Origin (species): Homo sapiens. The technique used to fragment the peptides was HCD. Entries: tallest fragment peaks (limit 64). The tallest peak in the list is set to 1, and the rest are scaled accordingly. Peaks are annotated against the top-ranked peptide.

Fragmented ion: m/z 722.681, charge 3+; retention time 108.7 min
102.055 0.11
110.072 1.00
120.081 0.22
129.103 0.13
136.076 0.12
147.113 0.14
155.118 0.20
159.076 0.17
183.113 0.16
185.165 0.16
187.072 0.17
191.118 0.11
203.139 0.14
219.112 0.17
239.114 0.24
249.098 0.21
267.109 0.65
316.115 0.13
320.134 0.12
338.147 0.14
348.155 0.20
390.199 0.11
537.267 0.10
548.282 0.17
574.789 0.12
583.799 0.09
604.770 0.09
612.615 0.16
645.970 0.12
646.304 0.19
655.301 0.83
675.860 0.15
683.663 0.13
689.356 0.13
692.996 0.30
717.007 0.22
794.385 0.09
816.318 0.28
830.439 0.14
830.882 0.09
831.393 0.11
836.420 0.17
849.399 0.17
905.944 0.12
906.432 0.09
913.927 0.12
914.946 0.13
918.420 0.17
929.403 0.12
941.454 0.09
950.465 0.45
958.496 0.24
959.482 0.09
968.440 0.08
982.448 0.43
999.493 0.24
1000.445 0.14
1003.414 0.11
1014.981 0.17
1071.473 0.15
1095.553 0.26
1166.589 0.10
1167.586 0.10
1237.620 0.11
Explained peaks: 203.139 y2, 830.439 y7, 958.496 y8, 1095.553 y9, 548.282 y9 2+, 1166.589 y10, 583.799 y10 2+, 1237.620 y11, 675.860 y12 2+, 914.946 y16 2+, 950.465 y17 2+, 1014.981 y18 2+, 267.109 b2, 338.147 b3, 816.318 b7, 929.403 b8, 1000.445 b9, 1071.473 b10, 604.770 b11 2+, 918.420 b16 2+, 982.448 b17 2+, 574.789 y10-H2O 2+, 905.944 y16-H2O 2+, 906.432 y16-NH3 2+, 249.098 b2-H2O, 320.134 b3-H2O, 239.114 a2, 717.007 parent-NH3 3+, 191.118 int. AF-CO, 219.112 int. AF, 348.155 int. EAF, 102.055 immonium E, 110.072 immonium H, 120.081 immonium F, 1167.586 y10 iso1
Top hit: HEAFESDLAAHQDRVEQIA, secure
PTMs: none; Formula: C92H140N28O33; Monoisotopic mass: 2165.0138 Da; Bonds covered: 11 of 18; Precursor neutral mass: 2165.021 Da